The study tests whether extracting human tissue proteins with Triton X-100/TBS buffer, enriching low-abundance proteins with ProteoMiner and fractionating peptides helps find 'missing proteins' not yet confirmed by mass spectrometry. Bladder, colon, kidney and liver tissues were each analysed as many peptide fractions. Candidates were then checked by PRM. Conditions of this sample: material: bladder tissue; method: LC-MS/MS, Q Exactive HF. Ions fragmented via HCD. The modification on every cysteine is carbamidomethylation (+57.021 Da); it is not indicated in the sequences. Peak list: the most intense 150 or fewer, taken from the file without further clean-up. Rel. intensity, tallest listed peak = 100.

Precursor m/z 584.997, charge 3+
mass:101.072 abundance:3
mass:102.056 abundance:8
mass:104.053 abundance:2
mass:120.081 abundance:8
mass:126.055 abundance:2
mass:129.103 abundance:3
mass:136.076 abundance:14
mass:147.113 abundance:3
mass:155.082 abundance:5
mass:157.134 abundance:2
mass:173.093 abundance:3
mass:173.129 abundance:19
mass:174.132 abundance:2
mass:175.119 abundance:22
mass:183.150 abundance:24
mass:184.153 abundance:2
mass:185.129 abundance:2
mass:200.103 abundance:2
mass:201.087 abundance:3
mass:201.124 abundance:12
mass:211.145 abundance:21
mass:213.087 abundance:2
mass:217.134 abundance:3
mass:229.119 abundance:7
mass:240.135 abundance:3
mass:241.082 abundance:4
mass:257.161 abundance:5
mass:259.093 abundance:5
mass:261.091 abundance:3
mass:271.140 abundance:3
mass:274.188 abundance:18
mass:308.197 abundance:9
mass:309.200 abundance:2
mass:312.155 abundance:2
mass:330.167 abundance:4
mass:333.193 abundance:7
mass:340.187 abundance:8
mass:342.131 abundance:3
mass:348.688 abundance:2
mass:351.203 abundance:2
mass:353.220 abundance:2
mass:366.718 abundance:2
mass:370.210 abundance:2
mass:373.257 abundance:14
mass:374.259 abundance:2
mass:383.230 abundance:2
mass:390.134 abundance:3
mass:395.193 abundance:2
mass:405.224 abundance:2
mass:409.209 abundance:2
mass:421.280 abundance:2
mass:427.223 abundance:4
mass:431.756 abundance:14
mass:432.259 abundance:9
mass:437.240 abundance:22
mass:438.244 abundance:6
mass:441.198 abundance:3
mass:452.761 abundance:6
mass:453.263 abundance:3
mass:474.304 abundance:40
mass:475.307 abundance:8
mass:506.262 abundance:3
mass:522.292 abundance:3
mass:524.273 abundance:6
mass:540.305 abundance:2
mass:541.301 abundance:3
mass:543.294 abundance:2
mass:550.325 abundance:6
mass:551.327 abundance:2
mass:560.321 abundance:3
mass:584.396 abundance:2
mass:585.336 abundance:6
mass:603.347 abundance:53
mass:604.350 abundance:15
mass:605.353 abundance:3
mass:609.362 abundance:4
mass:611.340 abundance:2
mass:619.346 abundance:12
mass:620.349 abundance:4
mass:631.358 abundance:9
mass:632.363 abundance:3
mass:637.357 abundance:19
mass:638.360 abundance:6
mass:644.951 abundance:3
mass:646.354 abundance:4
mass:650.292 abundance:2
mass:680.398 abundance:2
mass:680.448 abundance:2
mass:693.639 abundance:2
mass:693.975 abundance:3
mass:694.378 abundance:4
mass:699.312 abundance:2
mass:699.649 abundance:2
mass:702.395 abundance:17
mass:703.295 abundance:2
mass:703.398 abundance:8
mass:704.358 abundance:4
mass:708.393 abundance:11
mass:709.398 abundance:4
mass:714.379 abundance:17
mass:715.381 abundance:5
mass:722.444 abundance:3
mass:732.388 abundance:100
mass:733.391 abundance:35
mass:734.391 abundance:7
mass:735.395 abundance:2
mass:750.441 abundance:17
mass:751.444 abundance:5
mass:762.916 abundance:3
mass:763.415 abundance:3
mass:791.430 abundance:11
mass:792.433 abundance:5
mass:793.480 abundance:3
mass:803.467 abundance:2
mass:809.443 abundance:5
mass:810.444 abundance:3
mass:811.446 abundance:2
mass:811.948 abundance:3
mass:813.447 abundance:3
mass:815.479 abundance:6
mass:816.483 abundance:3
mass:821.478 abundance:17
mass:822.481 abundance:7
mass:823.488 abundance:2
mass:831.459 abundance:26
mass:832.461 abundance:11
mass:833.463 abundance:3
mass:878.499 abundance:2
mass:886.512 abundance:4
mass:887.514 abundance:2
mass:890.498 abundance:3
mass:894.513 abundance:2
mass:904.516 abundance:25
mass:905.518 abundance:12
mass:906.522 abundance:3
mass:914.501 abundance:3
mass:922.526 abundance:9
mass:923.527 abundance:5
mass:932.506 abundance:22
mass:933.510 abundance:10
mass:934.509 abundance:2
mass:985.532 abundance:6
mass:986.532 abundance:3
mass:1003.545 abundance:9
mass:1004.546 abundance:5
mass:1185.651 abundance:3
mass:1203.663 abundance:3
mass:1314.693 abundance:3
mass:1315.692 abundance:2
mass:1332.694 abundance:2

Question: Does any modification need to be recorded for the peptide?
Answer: Negative.

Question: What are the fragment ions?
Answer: 175.119 is y1 +R; 274.188 is y2 +V; 373.257 is y3 +V; 474.304 is y4 +T; 603.347 is y5 +E; 732.388 is y6 +E; 831.459 is y7 +V; 932.506 is y8 +T; 1003.545 is y9 +A; 1203.663 is y11 +SL; 1332.694 is y12 +E; 211.145 is b2 +LP; 308.197 is b3 +P; 421.280 is b4 +L; 550.325 is b5 +E; 637.357 is b6 +S; 750.441 is b7 +L; 821.478 is b8 +A; 922.526 is b9 +T; 257.161 is y2-NH3; 714.379 is y6-H2O; 813.447 is y7-H2O; 914.501 is y8-H2O; 985.532 is y9-H2O; 1185.651 is y11-H2O; 1314.693 is y12-H2O; 762.916 is y14-H2O(2+); 619.346 is b6-H2O; 803.467 is b8-H2O; 904.516 is b9-H2O; 183.150 is a2; 609.362 is a6; 722.444 is a7; 793.480 is a8; 155.082 is int. AT-H2O; 157.134 is int. LA-CO; 173.093 is int. AT; 173.129 is int. SL-CO; 185.129 is int. LA; 201.124 is int. SL; 229.119 is int. VE; 241.082 is int. EE-H2O; 259.093 is int. EE; 312.155 is int. LES-H2O; 330.167 is int. LES; 340.187 is int. PLE; 437.240 is int. PPLE; 524.273 is int. PPLES; 540.305 is int. PLESL; 611.340 is int. PLESLA; 102.056 is imm. E; 174.132 is int. SL-CO iso1; 184.153 is a2 iso1; 309.200 is b3 iso1; 374.259 is y3 iso1; 438.244 is int. PPLE iso1; 475.307 is y4 iso1; 551.327 is b5 iso1; 604.350 is y5 iso1; 605.353 is y5 iso2; 620.349 is b6-H2O iso1; 638.360 is b6 iso1; 715.381 is y6-H2O iso1; 733.391 is y6 iso1; 734.391 is y6 iso2; 735.395 is y6 iso3; 751.444 is b7 iso1; 763.415 is y14-H2O(2+) iso1; 822.481 is b8 iso1; 823.488 is b8 iso2; 832.461 is y7 iso1; 833.463 is y7 iso2; 905.518 is b9-H2O iso1; 906.522 is b9-H2O iso2; 923.527 is b9 iso1; 933.510 is y8 iso1; 934.509 is y8 iso2; 986.532 is y9-H2O iso1; 1004.546 is y9 iso1; 1315.692 is y12-H2O iso1

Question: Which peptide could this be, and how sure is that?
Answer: LPPLESLATVEETVVR - 0.99

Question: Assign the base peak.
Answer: What appears at m/z 732.388 is y6, namely the last 6 residues (EETVVR), charge 1+.

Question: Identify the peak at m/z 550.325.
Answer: m/z 550.325 is labelled b5, which refers to the first 5 residues (LPPLE), charge 1+.